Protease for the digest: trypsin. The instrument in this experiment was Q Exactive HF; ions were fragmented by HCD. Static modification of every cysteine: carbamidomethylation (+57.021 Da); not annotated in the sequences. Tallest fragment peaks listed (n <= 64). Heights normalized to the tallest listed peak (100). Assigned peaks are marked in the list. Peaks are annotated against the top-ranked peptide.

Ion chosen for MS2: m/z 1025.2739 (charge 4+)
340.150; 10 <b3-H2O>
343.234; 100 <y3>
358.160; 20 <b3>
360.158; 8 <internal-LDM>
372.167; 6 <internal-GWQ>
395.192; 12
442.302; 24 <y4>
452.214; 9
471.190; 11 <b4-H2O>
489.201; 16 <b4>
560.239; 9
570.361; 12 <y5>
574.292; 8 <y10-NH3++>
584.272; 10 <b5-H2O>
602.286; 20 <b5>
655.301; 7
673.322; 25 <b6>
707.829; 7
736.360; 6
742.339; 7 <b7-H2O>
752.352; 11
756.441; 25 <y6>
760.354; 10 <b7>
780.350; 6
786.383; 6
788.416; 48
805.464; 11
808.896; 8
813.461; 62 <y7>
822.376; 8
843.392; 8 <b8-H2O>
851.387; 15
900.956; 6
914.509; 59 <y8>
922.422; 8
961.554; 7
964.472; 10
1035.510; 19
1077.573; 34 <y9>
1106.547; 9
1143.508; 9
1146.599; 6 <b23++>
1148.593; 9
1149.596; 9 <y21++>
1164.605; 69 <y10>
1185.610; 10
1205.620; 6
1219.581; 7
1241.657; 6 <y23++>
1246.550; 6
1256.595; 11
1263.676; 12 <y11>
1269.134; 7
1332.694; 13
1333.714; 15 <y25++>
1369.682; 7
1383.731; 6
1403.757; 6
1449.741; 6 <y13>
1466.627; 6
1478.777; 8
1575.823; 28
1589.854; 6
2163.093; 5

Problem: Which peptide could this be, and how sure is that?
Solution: ELDMLASTGEQASVALLAIALHGEDIDAVSYTGWQVPVK
Confidence: 0.99

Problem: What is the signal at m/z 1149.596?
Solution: What appears at m/z 1149.596 is y21++, namely the last 21 residues (IALHGEDIDAVSYTGWQVPVK), charge 2+.